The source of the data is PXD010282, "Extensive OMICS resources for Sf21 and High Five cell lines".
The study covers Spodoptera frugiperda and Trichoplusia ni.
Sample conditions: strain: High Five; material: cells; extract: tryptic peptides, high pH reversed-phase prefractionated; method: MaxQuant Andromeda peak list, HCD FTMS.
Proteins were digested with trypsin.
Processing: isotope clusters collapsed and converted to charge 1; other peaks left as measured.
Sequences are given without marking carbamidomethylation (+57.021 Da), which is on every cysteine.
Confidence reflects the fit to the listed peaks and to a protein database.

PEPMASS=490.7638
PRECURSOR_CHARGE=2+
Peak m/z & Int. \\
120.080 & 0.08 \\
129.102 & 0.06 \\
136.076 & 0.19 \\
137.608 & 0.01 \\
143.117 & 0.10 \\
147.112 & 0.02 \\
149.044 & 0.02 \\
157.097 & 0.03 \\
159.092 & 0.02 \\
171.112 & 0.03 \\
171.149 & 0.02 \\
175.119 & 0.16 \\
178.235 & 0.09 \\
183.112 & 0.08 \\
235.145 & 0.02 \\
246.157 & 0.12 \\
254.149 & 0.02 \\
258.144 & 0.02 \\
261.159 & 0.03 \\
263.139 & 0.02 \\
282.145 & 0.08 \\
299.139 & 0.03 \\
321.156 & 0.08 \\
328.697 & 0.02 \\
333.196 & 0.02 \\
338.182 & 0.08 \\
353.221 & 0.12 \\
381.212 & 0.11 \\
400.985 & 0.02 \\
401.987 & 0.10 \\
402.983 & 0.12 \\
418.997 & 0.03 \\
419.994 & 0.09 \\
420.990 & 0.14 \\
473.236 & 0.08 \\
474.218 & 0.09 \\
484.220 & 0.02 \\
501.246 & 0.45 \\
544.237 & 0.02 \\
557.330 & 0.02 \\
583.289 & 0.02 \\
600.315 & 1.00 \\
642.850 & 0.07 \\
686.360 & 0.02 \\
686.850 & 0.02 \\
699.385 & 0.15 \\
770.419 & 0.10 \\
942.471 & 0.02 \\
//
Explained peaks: 136.076 [imm Y]; 143.117 [internal-VA-CO]; 171.112 [internal-VA]; 175.119 [y1]; 183.112 [a2]; 235.145 [internal-VY-CO]; 254.149 [a3]; 263.139 [internal-VY]; 282.145 [b3]; 321.156 [y2-NH3]; 338.182 [y2]; 353.221 [a4]; 381.212 [b4]; 484.220 [y3-NH3]; 501.246 [y3]; 583.289 [y4-NH3]; 600.315 [y4]; 699.385 [y5]; 770.419 [y6]
Proposed peptides:
1) (-17.03)-QVAVVYYR	99%
Modifications: cyclisation to pyroglutamate on the N-terminus | Calculated mass: 979.5127 Da | Share of listed intensity explained: 66% | From protein: Glutathione synthetase (LOC113494305, A0A7E5VJC9) | Species: Trichoplusia ni | Residues the ladder does not order: Q1-V2